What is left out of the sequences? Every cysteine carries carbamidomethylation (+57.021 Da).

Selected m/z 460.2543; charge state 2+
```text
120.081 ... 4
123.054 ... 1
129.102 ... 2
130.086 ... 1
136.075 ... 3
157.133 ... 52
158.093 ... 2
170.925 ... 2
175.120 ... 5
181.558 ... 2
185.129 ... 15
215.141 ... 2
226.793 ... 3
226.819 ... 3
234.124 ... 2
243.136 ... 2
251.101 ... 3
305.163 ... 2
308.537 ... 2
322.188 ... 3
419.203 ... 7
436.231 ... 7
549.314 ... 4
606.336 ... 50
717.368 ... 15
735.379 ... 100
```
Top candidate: ALEGLNFR
Probability: 99%
Mods: none
Calculated monoisotopic mass: 918.4923 Da
Precursor mass error: +1.9 ppm
Share of listed intensity explained: 92%
Backbone bonds with an ion: 6 of 7
Order not shown by the fragments: A1-L2
Peaks accounted for: imm. F 120.081; a2 157.133; y1-17 158.093; y1 175.120; b2 185.129; internal LE-28 215.141; internal LE 243.136; y2-17 305.163; y2 322.188; y3-17 419.203; y3 436.231; y4 549.314; y5 606.336; y6-18 717.368; y6 735.379

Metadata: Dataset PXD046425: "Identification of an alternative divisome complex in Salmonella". organism=Salmonella enterica subsp. enterica serovar Typhimurium str. SL1344. Sample conditions: strain: SL1344; material: membrane protein pull-down; genotype: deletion of PBP3SAL; medium: LB pH 4.6; time: mid-exponential phase; extract: NP-40 solubilised membrane proteins. enzyme=trypsin. MS instrument: Orbitrap Exploris 240.